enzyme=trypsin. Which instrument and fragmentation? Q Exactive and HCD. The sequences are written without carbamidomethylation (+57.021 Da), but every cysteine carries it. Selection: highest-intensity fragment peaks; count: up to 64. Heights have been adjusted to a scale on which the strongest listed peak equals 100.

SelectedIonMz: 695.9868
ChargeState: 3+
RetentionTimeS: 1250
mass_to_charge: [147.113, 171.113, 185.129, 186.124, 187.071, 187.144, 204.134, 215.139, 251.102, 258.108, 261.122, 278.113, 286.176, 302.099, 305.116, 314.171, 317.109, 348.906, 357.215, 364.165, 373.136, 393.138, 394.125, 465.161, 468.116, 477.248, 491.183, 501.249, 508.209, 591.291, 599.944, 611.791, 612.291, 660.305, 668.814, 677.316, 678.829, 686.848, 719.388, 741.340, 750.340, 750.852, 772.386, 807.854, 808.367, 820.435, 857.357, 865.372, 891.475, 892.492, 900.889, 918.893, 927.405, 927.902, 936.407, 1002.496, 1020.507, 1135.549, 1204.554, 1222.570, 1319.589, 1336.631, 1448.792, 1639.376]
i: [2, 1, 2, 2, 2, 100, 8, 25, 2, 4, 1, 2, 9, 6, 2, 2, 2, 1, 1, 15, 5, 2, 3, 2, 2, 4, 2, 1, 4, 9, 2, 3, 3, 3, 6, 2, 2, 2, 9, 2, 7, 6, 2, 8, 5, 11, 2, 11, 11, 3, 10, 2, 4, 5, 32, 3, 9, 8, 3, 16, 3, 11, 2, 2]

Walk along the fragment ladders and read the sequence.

In neutral form, the 3+ precursor at m/z 695.9868 has a mass of 2084.939 Da.

With water plus a proton (19.018) as the starting point, the y ladder from the C-terminus reads:
y1 147.113: +128.095 = K
y2 204.134: +57.021 = G
y3 364.165: +160.031 = C(+57.02)
y4 477.248: +113.083 = L/I
y5 591.291: +114.043 = N
y6 719.388: +128.097 = K
y7 820.435: +101.047 = T
y8 891.475: +71.040 = A
y9 1020.507: +129.032 = E
y10 1135.549: +115.042 = D
y11 1222.570: +87.021 = S
y12 1336.631: +114.061 = N
From the last y ion to the intact peptide (MH+): 749.31 = a gap, not read here

Reading from the N-terminal end, the b series starts at a proton (1.007):
b2 215.139: +214.132 = a gap that could be L/I + T
b3 286.176: +71.037 = A
b4 357.215: +71.039 = A
b? 750.340: +393.125 = a gap, not read here

These steps get as far as [gap 214.132]AA[gap 393.125]NSDEATKNLCGK, leaving the gaps open. I and L are not distinguished.

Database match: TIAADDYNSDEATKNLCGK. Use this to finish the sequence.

The gap of 214.132 is TI, calculated 214.132.
The gap of 393.125 is DDY, calculated 393.117.
Total: 2084.932 Da calculated, 2084.939 Da from the precursor.

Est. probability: 99%
Annotation:
147.113,y1+
185.129,internal IA
186.124,y2-H2O+
187.071,internal AD
187.144,a2+
204.134,y2+
215.139,b2+
258.108,internal AAD
278.113,internal YN
286.176,b3+
302.099,internal ADD
317.109,internal NSD
357.215,b4+
364.165,y3+
373.136,internal AADD
393.138,internal DYN
394.125,internal DDY
465.161,internal ADDY
477.248,y4+
591.291,y5+
611.791,y11++
612.291,y11++ M+1
660.305,y12-NH3++
668.814,y12++
719.388,y6+
741.340,y13-H2O++
750.340,b7+
807.854,y14++
820.435,y7+
865.372,y15++
891.475,y8+
900.889,y16++
927.405,y17-H2O++
927.902,y17-NH3++
936.407,y17++
1002.496,y9-H2O+
1020.507,y9+
1135.549,y10+
1204.554,y11-H2O+
1222.570,y11+
1319.589,y12-NH3+
1336.631,y12+